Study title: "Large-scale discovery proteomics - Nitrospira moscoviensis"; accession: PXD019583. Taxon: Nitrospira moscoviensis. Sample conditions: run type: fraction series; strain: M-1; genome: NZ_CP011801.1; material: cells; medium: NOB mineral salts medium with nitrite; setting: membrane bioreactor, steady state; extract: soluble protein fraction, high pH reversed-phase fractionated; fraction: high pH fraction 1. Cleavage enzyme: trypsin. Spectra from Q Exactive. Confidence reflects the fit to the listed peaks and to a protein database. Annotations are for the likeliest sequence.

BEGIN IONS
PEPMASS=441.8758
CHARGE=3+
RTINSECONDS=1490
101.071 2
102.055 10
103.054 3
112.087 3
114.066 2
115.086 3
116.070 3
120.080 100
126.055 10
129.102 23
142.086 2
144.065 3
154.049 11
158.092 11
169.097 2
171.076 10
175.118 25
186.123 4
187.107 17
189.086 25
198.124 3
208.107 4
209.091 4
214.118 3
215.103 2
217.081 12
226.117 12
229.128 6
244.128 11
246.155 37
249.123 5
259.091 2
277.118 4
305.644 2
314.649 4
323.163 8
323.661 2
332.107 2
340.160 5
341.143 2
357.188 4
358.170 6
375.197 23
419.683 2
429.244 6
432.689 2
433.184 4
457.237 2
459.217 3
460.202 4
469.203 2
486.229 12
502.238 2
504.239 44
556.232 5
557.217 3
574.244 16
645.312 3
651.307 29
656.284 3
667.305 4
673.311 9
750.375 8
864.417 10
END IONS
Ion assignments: 175.118 (y1), 246.155 (y2), 375.197 (y3), 504.239 (y4), 651.307 (y5), 750.375 (y6), 864.417 (y7), 217.081 (b2), 332.107 (b3), 460.202 (b4), 574.244 (b5), 673.311 (b6), 158.092 (y1-NH3), 229.128 (y2-NH3), 357.188 (y3-H2O), 358.170 (y3-NH3), 486.229 (y4-H2O), 556.232 (b5-H2O), 557.217 (b5-NH3), 656.284 (b6-NH3), 189.086 (a2), 186.123 (int NV-CO), 214.118 (int NV), 244.128 (int DK), 249.123 (int FE-CO), 259.091 (int EE), 277.118 (int FE), 457.237 (int DKNV), 102.055 (imm. E), 112.087 (imm. R-NH3), 120.080 (imm. F)
Proposed sequence: SEDKNVFEEAR
Conf.: 0.99
Chemical formula: C55H86N16O22 | Theoretical neutral mass: 1322.6103 Da | Backbone bonds with an ion: 9 of 10 | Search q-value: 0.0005 | Species: Nitrospira moscoviensis | Observed mass: 1322.606 Da | Order not fixed by the main ion series: S1-E2